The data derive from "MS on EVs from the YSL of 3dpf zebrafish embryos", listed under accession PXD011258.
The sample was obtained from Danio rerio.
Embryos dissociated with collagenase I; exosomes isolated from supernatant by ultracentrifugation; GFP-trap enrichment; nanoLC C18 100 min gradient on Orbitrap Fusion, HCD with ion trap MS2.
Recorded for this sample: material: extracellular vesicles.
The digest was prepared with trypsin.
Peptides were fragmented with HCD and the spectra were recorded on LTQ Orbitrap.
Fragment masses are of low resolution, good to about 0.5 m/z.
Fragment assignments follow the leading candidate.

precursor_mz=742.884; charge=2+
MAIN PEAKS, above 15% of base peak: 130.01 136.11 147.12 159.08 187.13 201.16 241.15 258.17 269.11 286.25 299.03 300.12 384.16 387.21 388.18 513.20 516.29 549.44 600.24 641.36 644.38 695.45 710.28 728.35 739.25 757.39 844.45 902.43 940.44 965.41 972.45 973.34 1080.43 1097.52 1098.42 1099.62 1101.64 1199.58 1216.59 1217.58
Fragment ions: y1 147.12 | y3 388.18 | y4 516.29 | y6 644.38 | y7 757.39 | y8 844.45 | y9 972.45 | y10 1101.64 | y11 1216.59 | b2 269.11 | b3 384.16 | b4 513.20 | b5 641.36 | b6 728.35 | b10 1097.52 | y1-17 130.01 | y2-17 258.17 | b6-18 710.28 | b10-17 1080.43 | a2 241.15 | y11-18^2+ or y11-17^2+ 600.24 | y11 M+1 1217.58
Ranking:
1) [Delta:H(2)C(2)]-IEDEQSLGAQLQK - 85%
2) something else - 15%
Modifications: an acetaldehyde adduct on the N-terminus
Calculated mass: 1483.7518 Da
Bond coverage: 9 of 12
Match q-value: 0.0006
Precursor neutral mass: 1483.753 Da